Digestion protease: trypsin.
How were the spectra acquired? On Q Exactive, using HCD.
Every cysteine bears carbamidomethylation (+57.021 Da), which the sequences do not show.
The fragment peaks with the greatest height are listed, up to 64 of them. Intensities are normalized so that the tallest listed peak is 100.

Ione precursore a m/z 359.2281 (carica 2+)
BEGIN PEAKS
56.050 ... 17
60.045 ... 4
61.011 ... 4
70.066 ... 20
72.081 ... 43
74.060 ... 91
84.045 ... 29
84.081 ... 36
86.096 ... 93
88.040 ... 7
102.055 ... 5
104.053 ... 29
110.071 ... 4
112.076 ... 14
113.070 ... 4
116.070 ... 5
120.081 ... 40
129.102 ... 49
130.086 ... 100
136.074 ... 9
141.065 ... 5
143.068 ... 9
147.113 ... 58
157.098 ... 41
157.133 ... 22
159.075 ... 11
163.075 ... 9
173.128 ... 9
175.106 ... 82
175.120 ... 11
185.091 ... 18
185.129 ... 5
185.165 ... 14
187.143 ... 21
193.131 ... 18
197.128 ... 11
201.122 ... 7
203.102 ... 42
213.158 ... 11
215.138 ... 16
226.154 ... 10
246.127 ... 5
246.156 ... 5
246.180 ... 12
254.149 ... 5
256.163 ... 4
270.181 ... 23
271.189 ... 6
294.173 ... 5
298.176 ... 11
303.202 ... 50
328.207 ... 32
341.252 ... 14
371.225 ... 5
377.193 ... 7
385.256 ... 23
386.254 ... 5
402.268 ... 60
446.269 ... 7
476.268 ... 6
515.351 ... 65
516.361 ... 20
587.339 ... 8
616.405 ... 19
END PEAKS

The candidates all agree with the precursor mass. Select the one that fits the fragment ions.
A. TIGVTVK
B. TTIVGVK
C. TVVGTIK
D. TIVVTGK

Answer: B, TTIVGVK. Totals of matched b and y ions: 5 for A, 7 for B, 3 for C and 3 for D.

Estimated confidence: 99%
Peak identities: 72.081: imm. V | 74.060: a1 | 84.081: imm. K-NH3 | 86.096: imm. L/I | 129.102: y1-H2O | 130.086: y1-NH3 | 147.113: y1 | 157.098: int(VG) | 175.106: a2 | 185.091: b2-H2O | 185.165: int(IV-CO) | 187.143: int(TI-CO) | 197.128: int(TI-H2O) | 203.102: b2 | 213.158: int(IV) | 215.138: int(TI) | 246.180: y2 | 256.163: int(VGV) | 270.181: int(IVG) | 298.176: b3-H2O | 303.202: y3 | 371.225: int(TIVG) | 402.268: y4 | 515.351: y5 | 616.405: y6